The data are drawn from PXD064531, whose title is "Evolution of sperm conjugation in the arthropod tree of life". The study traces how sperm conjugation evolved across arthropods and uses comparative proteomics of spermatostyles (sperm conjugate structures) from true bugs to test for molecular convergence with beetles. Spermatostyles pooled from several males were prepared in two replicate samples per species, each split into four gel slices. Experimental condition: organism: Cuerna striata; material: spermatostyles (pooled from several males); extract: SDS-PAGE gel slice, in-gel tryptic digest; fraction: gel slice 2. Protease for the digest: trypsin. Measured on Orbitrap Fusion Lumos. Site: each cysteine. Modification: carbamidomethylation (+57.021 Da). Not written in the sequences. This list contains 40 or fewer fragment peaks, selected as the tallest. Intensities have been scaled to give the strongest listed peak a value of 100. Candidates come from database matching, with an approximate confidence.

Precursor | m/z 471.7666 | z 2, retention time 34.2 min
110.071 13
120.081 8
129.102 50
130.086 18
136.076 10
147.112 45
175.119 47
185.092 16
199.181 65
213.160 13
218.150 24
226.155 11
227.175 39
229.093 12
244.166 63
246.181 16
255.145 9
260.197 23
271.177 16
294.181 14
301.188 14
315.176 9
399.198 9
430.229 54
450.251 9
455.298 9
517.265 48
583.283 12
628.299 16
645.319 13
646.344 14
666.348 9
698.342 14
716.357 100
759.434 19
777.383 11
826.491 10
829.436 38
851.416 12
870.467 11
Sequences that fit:
1) ILAQSPDAK | 0.99
Mass error: +0.5 ppm | Backbone bonds with an ion: 7 of 8 | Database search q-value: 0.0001 | Neutral mass: 941.519 Da
Explained peaks: [(147.112, "y1"), (218.150, "y2"), (430.229, "y4"), (517.265, "y5"), (645.319, "y6"), (716.357, "y7"), (829.436, "y8"), (227.175, "b2"), (129.102, "y1-H2O"), (130.086, "y1-NH3"), (628.299, "y6-NH3"), (698.342, "y7-H2O"), (199.181, "a2"), (185.092, "internal-SP")]